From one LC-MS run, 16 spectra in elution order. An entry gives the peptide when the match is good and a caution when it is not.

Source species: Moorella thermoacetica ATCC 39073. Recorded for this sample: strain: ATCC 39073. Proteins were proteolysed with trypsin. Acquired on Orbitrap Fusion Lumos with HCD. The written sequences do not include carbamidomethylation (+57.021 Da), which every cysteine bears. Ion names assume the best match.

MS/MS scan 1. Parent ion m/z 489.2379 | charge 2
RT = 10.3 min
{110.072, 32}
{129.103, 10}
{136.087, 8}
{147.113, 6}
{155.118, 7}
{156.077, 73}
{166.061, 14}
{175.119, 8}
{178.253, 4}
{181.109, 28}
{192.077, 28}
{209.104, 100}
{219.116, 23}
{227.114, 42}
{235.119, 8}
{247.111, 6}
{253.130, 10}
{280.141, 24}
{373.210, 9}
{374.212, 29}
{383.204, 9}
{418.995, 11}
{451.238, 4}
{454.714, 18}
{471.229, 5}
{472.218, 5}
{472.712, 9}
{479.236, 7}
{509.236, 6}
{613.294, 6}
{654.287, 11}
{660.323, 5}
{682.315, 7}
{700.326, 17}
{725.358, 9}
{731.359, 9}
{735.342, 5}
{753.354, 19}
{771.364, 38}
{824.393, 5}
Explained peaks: y1 +H 156.077, y2 +P 253.130, y6 660.323, y7 +A 731.359, b2 +M(+15.99)V 247.111, y2-H2O 235.119, a2 219.116, immonium H 110.072
Possible sequences: {"M(+15.99)VAAAQHPH": "confident"}
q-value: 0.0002

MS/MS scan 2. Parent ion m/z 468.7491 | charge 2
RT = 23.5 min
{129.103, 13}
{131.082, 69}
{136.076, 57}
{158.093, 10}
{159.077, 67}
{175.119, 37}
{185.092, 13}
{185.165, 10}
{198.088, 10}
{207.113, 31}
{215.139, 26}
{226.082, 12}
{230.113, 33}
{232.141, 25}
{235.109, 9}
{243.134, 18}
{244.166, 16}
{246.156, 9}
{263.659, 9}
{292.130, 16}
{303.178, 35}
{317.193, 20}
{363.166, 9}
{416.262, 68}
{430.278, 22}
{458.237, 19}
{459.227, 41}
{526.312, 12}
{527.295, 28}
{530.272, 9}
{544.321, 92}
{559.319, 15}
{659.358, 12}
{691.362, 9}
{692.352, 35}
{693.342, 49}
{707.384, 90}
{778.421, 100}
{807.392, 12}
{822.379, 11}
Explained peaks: y1 +R 175.119, y2 +G 232.141, y3 +A 303.178, y4 +L 416.262, y5 +Q 544.321, y6 +Y 707.384, y7 +A 778.421, b2 +SA 159.077, b3 +A 230.113, y1-NH3 158.093, y5-NH3 527.295, a2 131.082, int(AY-CO) 207.113, int(AY) 235.109, int(YQ) 292.130, int(AYQ) 363.166, immonium Y 136.076
Possible sequences: {"SAAYQLAGR": "confident"}
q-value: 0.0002

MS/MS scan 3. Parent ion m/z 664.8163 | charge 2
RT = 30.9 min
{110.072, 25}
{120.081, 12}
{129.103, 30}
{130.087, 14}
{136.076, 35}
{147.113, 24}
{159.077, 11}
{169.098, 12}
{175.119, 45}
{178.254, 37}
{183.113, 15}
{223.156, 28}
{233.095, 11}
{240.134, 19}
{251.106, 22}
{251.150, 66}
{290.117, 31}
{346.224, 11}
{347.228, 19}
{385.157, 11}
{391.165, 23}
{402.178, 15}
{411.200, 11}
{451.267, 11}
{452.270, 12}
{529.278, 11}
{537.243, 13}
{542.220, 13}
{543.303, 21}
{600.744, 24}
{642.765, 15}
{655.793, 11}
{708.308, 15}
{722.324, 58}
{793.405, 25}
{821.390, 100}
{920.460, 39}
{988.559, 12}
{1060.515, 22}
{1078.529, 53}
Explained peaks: y2 +MT 251.106, b2 +IH 251.150, b5 +GND 537.243, b7 +QG 722.324, b8 +V 821.390, b8^2 411.200, b9 +V 920.460, b11 +TG 1078.529, y2-H2O 233.095, y3-H2O 290.117, y4-H2O 391.165, b11-H2O 1060.515, a2 223.156, int(TG) 159.077, immonium H 110.072
Possible sequences: {"IHGNDQGVVTGMT": "confident"}
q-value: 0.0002

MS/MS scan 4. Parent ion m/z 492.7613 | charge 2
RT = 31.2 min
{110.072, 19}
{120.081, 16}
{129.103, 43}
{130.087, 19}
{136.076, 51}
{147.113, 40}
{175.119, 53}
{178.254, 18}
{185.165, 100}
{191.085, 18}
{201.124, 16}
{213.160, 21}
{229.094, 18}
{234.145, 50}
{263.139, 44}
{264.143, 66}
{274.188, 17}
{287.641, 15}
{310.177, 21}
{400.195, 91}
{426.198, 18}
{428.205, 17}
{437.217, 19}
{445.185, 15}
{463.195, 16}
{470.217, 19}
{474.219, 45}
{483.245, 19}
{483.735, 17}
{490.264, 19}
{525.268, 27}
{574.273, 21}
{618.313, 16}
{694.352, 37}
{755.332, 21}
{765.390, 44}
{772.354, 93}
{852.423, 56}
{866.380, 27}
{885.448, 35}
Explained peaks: y1 +K 147.113, y2 +Y 310.177, y7 885.448, b2 +VI 213.160, y1-H2O 129.103, y1-NH3 130.087, y6-NH3 755.332, a2 185.165, int(NNSF) 463.195, immonium F 120.081, immonium Y 136.076
Possible sequences: {"VINNSFYK": "leaning"}

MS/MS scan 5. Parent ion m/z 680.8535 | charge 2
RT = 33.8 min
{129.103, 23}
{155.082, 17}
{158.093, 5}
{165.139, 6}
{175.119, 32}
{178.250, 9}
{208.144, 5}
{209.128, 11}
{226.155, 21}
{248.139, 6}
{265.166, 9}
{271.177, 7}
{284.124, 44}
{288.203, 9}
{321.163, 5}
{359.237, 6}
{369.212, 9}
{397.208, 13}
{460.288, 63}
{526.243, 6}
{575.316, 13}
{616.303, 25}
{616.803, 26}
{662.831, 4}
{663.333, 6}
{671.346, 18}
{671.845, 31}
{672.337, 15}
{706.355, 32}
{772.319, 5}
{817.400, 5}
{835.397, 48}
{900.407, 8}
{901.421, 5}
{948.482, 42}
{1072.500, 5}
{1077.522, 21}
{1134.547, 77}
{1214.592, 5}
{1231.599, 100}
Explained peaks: y1 +R 175.119, y2 +I 288.203, y3 +A 359.237, y4 +T 460.288, y5 +D 575.316, y6 +M 706.355, y7 +E 835.397, y8 +I 948.482, y9 +E 1077.522, y10 +G 1134.547, y11 +P 1231.599, y11^2 616.303, b2 +KP 226.155, b8 900.407, b10 +TA 1072.500, y1-NH3 158.093, y2-NH3 271.177, b2-H2O 208.144, b2-NH3 209.128, b3-H2O 265.166, p-H2O^2 671.346, int(PG) 155.082, int(PGE) 284.124, int(PGEI) 397.208, y11^2 iso1 616.803, p-H2O^2 iso1 671.845
Possible sequences: {"KPGEIEMDTAIR with an M+1 precursor": "confident"}
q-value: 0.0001
Protein: Pyruvate kinase C-terminal domain-containing protein (Moth_2514, Q2RFJ3)

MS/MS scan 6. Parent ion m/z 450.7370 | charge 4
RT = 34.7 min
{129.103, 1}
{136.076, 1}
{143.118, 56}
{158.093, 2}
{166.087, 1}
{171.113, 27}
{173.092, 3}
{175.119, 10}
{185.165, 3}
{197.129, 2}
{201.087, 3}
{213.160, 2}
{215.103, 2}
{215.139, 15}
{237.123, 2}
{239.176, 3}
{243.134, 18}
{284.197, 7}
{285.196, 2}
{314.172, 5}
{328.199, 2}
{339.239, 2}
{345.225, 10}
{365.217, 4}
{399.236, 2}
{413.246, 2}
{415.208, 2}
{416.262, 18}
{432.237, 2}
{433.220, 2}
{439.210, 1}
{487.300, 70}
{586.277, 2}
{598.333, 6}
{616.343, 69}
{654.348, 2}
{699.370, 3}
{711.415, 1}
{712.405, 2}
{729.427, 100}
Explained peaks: nothing assigned
Possible sequences: unidentified

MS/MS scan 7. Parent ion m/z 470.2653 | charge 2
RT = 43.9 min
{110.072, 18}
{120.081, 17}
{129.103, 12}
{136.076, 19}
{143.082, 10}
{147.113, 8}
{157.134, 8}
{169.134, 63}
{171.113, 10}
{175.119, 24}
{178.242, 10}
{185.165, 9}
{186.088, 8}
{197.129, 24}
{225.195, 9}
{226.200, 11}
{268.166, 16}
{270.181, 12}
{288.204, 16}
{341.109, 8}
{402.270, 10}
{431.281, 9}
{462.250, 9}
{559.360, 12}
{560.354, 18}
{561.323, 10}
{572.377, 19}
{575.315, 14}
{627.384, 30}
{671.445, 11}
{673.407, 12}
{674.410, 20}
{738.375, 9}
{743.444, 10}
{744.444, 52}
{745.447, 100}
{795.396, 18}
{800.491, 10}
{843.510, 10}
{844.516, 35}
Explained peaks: y1 +R 175.119, y5 575.315, b2 +GL 171.113, b3 +P 268.166
Possible sequences: {"GLPPADITR": "tentative"}

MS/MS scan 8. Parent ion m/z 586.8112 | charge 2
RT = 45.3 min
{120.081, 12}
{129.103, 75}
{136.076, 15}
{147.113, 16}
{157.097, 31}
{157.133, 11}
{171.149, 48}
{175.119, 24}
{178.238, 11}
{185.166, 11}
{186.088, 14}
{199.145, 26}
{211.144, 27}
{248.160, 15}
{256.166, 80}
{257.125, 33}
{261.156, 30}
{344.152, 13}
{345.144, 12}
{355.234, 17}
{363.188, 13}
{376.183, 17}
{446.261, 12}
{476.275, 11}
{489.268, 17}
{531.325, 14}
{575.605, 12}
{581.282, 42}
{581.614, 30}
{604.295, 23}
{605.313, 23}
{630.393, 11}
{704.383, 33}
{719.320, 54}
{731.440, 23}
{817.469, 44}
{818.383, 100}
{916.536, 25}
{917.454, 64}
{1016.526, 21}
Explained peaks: y1 +K 147.113, y2 +N 261.156, y3 +D 376.183, y4 +L 489.268, y5 +D 604.295, y6 +D 719.320, y7 +V 818.383, y8 +V 917.454, y9 +V 1016.526, b2 +GV 157.097, b3 +V 256.166, b4 +V 355.234, a2 129.103, int(VV-CO) 171.149, int(VV) 199.145
Possible sequences: {"GVVVVDDLDNK": "confident"}
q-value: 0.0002

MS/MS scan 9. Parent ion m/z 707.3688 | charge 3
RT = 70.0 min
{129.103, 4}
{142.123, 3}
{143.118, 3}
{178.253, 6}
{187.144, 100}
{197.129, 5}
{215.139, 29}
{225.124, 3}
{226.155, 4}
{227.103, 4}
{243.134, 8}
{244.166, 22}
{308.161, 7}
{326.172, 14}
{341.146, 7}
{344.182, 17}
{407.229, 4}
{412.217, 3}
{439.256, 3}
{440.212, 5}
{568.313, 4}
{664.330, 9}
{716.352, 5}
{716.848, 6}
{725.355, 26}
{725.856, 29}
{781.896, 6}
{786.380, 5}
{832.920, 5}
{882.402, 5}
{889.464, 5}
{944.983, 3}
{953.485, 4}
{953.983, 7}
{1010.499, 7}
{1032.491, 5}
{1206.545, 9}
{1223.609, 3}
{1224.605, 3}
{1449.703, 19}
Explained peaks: y2 +PK 244.166, y3 +Y 407.229, y5 +EQ 664.330, y6 +W(+31.99) 882.402, y7 +K 1010.499, y9 +NV 1223.609, y11 +PE 1449.703, y11^2 725.355, y12^2 +L 781.896, y15^2 +ELT 953.485, b2 +TI 215.139, b3 +E 344.182, y1-H2O 129.103, y2-H2O 226.155, y11-H2O^2 716.352, y11-NH3^2 716.848, b2-H2O 197.129, b3-H2O 326.172, b4-H2O 439.256, a2 187.144, int(IE-H2O) 225.124, int(PE) 227.103, int(IE) 243.134, int(PEN) 341.146, int(PENV) 440.212, int(PENVK) 568.313, int(PENVKW(+31.99)) 786.380, y11^2 iso1 725.856, y15^2 iso1 953.983, y9 iso1 1224.605
Possible sequences: {"TIELTLPENVKW(+31.99)EQYPK": "fairly confident"}
Protein: Copper amine oxidase-like protein (Moth_2343, Q2RG10)

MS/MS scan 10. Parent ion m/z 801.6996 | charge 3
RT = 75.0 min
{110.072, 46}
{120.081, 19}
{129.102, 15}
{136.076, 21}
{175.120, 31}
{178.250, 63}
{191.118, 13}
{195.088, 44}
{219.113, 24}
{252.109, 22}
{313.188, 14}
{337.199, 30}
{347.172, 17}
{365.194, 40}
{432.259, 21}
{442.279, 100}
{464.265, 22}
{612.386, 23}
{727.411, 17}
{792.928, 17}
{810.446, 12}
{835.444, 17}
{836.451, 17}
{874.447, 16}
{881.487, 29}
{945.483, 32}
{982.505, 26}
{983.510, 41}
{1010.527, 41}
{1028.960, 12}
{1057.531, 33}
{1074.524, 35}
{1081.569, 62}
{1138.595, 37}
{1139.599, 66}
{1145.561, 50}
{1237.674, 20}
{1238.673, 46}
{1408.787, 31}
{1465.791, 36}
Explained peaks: nothing assigned
Possible sequences: none found

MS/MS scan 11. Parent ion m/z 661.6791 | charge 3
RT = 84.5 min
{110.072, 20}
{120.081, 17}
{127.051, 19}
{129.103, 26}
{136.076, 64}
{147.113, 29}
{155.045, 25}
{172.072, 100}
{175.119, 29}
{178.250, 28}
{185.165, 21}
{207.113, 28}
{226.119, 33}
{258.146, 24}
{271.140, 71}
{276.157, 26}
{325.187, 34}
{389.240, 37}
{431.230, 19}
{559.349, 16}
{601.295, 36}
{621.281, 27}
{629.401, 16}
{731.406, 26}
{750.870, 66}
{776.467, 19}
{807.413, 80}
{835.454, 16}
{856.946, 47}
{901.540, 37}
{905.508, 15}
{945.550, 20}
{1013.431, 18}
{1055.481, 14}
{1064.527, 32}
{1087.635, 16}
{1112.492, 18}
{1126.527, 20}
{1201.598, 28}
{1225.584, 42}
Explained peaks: y1 +K 147.113, y2 +E 276.157, y3 +L 389.240, y5 +AV 559.349, y7 +FE 835.454, y9 +ND 1064.527, y10^2 +H 601.295, y13^2 +GIE 750.870, y14^2 +L 807.413, y15^2 +V 856.946, b2 +GN 172.072, b3 +V 271.140, y1-H2O 129.103, y2-H2O 258.146, b2-NH3 155.045, immonium H 110.072, immonium F 120.081
Possible sequences: {"GNVVLGIEHNDFEAVLEK": "confident"}
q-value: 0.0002

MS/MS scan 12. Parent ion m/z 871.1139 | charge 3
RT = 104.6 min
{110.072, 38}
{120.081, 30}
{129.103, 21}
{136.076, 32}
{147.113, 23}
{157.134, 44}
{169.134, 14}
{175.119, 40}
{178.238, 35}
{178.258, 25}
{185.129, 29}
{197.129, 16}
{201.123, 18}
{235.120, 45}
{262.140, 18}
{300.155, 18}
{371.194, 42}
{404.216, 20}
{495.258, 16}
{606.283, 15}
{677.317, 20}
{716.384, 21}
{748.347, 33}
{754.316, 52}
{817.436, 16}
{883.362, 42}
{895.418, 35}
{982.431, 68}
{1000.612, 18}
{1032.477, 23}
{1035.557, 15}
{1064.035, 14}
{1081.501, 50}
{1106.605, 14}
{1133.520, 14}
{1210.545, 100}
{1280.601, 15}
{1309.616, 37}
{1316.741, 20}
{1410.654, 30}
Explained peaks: y1 +K 147.113, y2 +D 262.140, y4 +AA 404.216, y6 +SD 606.283, y7 +A 677.317, y8 +A 748.347, y9 +F 895.418, y10 +H 1032.477, y11 +T 1133.520, y12 +F 1280.601, y20^2 1064.035, b2 +AI 185.129, b4 +AD 371.194, y1-H2O 129.103, a2 157.134, int(IAD) 300.155, immonium H 110.072, immonium F 120.081
Possible sequences: {"AIADLPHVTLEGIFTHFAASDAADK with an M+1 precursor": "confident"}
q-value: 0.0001

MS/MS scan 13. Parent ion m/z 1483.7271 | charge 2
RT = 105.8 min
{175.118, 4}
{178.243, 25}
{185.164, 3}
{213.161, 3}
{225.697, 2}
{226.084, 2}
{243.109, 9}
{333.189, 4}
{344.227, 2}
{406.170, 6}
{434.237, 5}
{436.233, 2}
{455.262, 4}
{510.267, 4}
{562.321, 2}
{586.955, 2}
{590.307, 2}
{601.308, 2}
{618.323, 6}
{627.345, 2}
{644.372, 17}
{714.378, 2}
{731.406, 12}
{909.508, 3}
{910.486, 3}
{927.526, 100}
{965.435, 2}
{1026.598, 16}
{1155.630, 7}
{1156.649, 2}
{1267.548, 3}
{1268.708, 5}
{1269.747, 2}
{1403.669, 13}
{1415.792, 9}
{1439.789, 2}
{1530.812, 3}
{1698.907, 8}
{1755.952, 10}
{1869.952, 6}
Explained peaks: y1 +R 175.118, y3 +GT 333.189, y4 +T 434.237, y6 +PI 644.372, y7 +S 731.406, y9 +PV 927.526, y10 +V 1026.598, y11 +E 1155.630, y12 +L 1268.708, y13 +F 1415.792, y14 +D 1530.812, y16 +PA 1698.907, y17 +G 1755.952, y18 +N 1869.952, b2 +VI 213.161, b4 +NQ 455.262, b5 +Y 618.323, b8 +MDT 965.435, b11 +MNG 1267.548, y6-NH3 627.345, y7-NH3 714.378, y9-H2O 909.508, y9-NH3 910.486, b5-NH3 601.308, a2 185.164, int(NQ) 243.109, int(NQY) 406.170
Possible sequences: {"VINQYMDTMNGPADFLEVPVSPITGTR with an M+1 precursor": "confident"}
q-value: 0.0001
Protein: Putative sulfite reductase-associated electron transfer protein DsrK (Moth_1606, Q2RI27)

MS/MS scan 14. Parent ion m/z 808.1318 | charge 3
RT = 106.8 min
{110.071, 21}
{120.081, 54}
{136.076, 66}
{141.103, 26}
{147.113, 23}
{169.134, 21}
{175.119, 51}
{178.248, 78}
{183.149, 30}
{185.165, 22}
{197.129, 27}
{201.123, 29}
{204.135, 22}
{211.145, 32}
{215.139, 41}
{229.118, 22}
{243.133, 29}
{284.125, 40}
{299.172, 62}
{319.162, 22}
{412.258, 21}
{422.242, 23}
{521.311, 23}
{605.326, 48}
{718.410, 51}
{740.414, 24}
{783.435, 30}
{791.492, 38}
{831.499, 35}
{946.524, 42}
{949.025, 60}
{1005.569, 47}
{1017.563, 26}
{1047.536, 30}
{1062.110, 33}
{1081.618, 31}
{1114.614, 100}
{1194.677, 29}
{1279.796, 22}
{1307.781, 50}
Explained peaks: y1 +R 175.119, y5 605.326, y6 +I 718.410, y7 +I 831.499, y8 +D 946.524, y9 +A 1017.563, y10 +P 1114.614, y17^2 949.025, y18^2 +L 1005.569, y19^2 +L 1062.110, b3 +LGQ 299.172, b4 +L 412.258, b10 1081.618, b11 +L 1194.677, b12 +L 1307.781, int(LP-CO) 183.149, int(LT-H2O) 197.129, int(LS) 201.123, int(LP) 211.145, int(LT) 215.139, int(DL) 229.118, int(EL) 243.133, int(PAD) 284.125
Possible sequences: {"LGQLLSTRPDLLPADIISELTR with an M+1 precursor": "confident"}
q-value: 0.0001

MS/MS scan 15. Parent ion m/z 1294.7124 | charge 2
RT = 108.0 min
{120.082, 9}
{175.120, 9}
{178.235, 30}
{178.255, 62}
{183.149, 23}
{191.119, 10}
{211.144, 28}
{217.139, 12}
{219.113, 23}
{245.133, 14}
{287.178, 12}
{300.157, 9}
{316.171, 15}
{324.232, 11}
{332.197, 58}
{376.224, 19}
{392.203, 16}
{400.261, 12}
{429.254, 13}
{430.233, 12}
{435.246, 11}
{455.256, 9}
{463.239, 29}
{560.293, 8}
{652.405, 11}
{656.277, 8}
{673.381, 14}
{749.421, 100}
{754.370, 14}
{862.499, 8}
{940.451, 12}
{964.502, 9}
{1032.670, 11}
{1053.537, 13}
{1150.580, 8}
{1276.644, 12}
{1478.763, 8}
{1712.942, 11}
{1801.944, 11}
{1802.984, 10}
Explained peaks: y3 +TQK 376.224, y6 +PYI 749.421, y7 +I 862.499, y15 1801.944, b2 +FA 219.113, b3 +I 332.197, b4 +M 463.239, b6 +LP 673.381, a2 191.119, a4 435.246, int(AIM) 316.171, int(LPI) 324.232, int(AIML) 429.254, immonium F 120.082
Possible sequences: {"FAIMLPIPIIAEDDWIPYITQK with an M+1 precursor": "fairly confident"}
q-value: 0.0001
Protein: Uncharacterized protein (Moth_1746, Q2RHP2)

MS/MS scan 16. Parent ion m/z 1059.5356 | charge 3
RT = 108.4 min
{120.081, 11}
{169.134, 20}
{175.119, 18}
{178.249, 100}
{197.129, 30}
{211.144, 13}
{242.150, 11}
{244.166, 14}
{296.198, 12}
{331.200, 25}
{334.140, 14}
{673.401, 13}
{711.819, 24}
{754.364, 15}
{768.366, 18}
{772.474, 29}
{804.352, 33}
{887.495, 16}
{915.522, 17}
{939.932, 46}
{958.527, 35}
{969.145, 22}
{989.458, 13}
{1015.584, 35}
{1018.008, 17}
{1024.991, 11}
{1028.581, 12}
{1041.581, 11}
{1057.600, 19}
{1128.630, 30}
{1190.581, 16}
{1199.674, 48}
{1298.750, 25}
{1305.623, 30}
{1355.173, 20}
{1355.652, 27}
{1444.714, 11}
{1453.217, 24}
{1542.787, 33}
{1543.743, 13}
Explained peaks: y1 +R 175.119, y6 673.401, y7 +V 772.474, y8 +D 887.495, y9 +A 958.527, y10 +V 1057.600, y11 +A 1128.630, y12 +A 1199.674, y13 +V 1298.750, y15 +ED 1542.787, y22^2 1190.581, y24^2 +TE 1305.623, y25^2 +V 1355.173, y27^2 +PV 1453.217, y27^3 969.145, y27-NH3^2 1444.714, a3 244.166, int(PV-CO) 169.134, int(PV) 197.129, int(LP) 211.144, int(LQ) 242.150, int(PVV) 296.198
Possible sequences: {"TGLPVVTEVMDQNLVEDVAAVADVLQIGSR + a potassium ion in place of a proton (+37.956 Da) (site open)": "tentative"}